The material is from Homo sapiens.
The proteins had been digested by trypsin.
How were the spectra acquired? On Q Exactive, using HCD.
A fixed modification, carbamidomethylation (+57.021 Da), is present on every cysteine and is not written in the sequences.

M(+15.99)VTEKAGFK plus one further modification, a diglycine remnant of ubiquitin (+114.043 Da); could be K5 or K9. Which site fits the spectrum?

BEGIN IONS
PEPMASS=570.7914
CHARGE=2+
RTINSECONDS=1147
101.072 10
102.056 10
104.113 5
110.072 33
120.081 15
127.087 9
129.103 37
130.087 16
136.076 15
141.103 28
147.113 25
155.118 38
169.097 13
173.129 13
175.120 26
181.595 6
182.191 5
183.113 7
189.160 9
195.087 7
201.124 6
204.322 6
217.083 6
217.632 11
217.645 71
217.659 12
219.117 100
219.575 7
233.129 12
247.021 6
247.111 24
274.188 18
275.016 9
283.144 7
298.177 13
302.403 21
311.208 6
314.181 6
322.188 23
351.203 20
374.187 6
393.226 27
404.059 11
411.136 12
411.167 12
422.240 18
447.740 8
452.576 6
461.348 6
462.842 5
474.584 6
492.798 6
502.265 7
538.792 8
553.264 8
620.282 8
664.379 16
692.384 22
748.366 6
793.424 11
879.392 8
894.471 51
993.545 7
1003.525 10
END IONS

It sits on K5: M(+15.99)VTEK(+114.04)AGFK. Ion(s) y1 at 147.113, y3 at 351.203 and y4 at 422.240: match for K5, no match for K9.

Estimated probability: 0.99
Peak labels: {"imm. E": 102.056, "imm. F": 120.081, "y1-H2O": 129.103, "y1-NH3": 130.087, "y1": 147.113, "b2-CH4SO": 183.113, "a2": 219.117, "b2": 247.111, "y3": 351.203, "y4": 422.240, "y7++": 447.740, "p-CH4SO++": 538.792, "y5": 664.379, "y6": 793.424, "y7": 894.471, "y8": 993.545}